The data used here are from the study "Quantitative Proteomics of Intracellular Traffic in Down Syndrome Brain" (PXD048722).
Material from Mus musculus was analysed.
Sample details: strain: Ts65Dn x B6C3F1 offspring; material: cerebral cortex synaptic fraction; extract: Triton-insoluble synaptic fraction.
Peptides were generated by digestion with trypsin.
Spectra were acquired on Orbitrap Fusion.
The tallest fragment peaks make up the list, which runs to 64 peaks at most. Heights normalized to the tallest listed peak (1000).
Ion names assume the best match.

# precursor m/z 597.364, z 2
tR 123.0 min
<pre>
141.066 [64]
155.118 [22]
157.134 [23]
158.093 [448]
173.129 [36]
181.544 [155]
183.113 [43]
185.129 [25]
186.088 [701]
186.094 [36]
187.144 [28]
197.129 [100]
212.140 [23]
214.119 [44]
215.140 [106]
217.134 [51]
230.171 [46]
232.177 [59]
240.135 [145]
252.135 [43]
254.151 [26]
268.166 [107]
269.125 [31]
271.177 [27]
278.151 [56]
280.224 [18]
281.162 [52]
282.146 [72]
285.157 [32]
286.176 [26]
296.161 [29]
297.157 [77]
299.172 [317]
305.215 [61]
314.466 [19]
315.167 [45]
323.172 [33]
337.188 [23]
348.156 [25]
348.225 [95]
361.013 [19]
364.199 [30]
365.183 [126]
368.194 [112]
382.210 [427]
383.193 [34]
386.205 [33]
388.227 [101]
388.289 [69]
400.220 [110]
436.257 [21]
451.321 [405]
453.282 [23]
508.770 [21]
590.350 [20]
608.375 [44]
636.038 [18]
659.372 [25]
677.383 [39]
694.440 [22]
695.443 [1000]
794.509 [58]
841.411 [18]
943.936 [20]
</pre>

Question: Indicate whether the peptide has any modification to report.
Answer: Yes. Modification(s): a TMTpro tag on K8.

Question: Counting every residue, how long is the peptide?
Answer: Peptide length = 8 residues.

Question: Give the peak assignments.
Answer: 451.321 = y1 | 695.443 = y3 | 794.509 = y4 | 186.088 = b2 | 299.172 = b3 | 400.220 = b4 | 281.162 = b3-H2O | 282.146 = b3-NH3 | 382.210 = b4-H2O | 383.193 = b4-NH3 | 158.093 = a2 | 271.177 = a3 | 157.134 = internal-AI-CO | 185.129 = internal-AI | 187.144 = internal-IT-CO | 197.129 = internal-VP | 215.140 = internal-IT | 268.166 = internal-AIT-H2O | 286.176 = internal-AIT | 305.215 = tag ion

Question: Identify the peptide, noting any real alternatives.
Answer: NAITVPFK[+304.2071]
Assignment confidence: very likely
Competing matches: none close

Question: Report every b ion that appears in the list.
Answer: b2, b3 and b4.

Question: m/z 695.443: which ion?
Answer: m/z 695.443 is assigned as y3, that is, the last 3 residues (PFK), charge 1+.